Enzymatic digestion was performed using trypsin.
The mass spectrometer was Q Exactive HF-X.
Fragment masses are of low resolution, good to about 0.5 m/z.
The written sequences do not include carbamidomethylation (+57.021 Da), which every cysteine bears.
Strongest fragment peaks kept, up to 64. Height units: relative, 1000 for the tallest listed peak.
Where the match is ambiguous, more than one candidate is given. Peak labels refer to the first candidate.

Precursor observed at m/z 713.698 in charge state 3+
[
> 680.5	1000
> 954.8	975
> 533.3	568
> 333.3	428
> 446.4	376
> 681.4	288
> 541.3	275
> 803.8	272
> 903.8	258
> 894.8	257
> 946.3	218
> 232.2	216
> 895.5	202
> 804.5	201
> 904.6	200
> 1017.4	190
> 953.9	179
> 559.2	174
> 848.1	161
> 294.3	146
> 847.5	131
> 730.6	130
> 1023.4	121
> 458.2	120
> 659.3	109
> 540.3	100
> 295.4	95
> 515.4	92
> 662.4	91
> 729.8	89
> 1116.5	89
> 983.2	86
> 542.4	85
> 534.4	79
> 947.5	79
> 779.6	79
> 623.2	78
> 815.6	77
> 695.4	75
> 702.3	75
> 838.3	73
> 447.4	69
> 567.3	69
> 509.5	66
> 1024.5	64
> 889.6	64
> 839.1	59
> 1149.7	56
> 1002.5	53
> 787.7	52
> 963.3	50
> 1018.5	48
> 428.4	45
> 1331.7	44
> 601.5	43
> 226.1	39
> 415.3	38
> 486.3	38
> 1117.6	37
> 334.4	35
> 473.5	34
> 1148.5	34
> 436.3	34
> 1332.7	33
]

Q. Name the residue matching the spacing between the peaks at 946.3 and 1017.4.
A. Subtraction gives 71.1, which matches the residue mass of alanine (A) (71.0).

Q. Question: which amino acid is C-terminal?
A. R, that is, arginine.

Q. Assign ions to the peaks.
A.
- y2, 232.2
- y3, 333.3
- y4, 446.4
- y4 isotope, 447.4
- b4, 458.2
- b9++, 509.5
- y5-H2O, 515.4
- y5, 533.3
- y5 isotope, 534.4
- b10++, 559.2
- b11++, 623.2
- y6-H2O, 662.4
- y6, 680.5
- y6 isotope, 681.4
- b6, 702.3
- b13++, 730.6
- y7, 779.6
- b14++, 803.8
- b7, 815.6
- b15++, 847.5
- b16++, 903.8
- b8, 946.3
- b8 isotope, 947.5
- b17++, 954.8
- y17++, 963.3
- b18++, 983.2
- b9, 1017.4
- b9 isotope, 1018.5
- y9, 1023.4
- y9 isotope, 1024.5
- b10, 1116.5
- b10 isotope, 1117.6

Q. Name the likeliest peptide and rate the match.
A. DVDKPFLMAVEDVFSITGR
Confidence: very strong

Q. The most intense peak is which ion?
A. Ion y6 is the peak at m/z 680.5: the last 6 residues (FSITGR), charge 1+.

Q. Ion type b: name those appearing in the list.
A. b4, b6, b7, b8, b9, b10, b11, b13, b14, b15, b16, b17 and b18.

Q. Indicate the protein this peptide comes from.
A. Elongation factor Tu (tuf, B1XI63, Picosynechococcus sp.), residues 216 to 234; number of other genes with the same peptide: 1.